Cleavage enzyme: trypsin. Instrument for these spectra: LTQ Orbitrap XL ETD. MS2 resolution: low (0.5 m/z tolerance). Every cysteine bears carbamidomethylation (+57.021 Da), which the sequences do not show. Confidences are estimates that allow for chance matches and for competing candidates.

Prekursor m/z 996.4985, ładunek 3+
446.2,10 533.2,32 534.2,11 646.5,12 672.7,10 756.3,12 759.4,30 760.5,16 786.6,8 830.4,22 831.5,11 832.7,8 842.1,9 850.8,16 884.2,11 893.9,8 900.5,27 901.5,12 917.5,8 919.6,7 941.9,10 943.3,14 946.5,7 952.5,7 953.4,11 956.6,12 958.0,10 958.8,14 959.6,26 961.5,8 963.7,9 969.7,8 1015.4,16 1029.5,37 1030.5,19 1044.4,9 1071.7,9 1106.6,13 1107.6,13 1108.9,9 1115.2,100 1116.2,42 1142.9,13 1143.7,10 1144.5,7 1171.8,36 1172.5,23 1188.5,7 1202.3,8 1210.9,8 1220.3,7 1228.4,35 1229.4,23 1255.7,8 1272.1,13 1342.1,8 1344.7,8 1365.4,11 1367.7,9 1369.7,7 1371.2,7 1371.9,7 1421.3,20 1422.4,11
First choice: EVASQANDQAGDGTTTAT[Formyl]VLAQAIISEGLK
Confidence: long shot
Competing matches: EVASQANDQAGDGTTT[Formyl]ATVLAQAIISEGLK [long shot]; EVASQANDQAGDGTT[Formyl]TATVLAQAIISEGLK [long shot]
Observed mass: 2986.474 Da
Ion assignments (first sequence): 446.2 -> y4 | 533.2 -> y5 | 646.5 -> y6 | 759.4 -> y7 | 830.4 -> y8 | 1029.5 -> y10 | 1142.9 -> y11 | 1144.5 -> y23++ | 1344.7 -> y27++ | 943.3 -> b9 | 1015.4 -> b21++ | 1115.2 -> b23++ | 1171.8 -> b24++ | 1228.4 -> b25++ | 1272.1 -> b26++ | 1371.2 -> y28-H2O++ | 534.2 -> y5 M+1 | 760.5 -> y7 M+1 | 831.5 -> y8 M+1 | 1030.5 -> y10 M+1 | 1143.7 -> y11 M+1